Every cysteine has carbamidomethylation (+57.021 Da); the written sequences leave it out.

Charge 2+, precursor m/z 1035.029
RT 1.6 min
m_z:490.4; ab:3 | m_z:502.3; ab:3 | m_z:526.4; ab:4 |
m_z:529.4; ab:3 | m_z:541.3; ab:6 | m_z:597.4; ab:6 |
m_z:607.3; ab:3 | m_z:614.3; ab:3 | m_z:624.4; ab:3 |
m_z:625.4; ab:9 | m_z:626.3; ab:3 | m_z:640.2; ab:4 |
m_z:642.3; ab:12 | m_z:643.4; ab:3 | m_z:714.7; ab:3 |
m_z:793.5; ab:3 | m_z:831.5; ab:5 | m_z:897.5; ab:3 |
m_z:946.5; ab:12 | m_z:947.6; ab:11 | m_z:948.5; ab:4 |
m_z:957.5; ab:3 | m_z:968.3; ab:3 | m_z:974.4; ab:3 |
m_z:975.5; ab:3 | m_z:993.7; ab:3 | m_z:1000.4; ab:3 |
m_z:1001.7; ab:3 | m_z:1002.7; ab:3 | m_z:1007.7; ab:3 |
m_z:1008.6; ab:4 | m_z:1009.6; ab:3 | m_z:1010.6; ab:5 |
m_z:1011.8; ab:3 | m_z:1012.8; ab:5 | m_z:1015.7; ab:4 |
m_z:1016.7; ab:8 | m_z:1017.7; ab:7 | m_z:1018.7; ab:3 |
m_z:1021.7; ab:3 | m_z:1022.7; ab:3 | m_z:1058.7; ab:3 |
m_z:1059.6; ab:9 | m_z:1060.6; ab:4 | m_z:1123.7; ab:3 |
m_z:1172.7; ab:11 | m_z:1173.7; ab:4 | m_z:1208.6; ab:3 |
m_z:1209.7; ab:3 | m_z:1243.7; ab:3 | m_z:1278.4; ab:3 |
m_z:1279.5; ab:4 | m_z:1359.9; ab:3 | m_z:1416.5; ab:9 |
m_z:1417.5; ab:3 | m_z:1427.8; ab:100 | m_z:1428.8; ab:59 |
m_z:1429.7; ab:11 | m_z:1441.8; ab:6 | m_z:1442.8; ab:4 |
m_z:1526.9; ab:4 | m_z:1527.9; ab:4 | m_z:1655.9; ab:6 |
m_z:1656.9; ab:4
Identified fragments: no ion series assigned
Leading candidate: none found
Neutral mass: 2068.043 Da

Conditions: The study profiles the proteome of Salmonella enterica serovar Typhimurium cells infected with the giant phage SPN3US. It compares them with an uninfected culture at 20 minutes post infection. Each sample's gel lane was cut into six slices that were analysed separately. Cleavage enzyme: trypsin. MS used: LTQ Orbitrap Velos. Expect fragment mass errors of up to 0.5 m/z.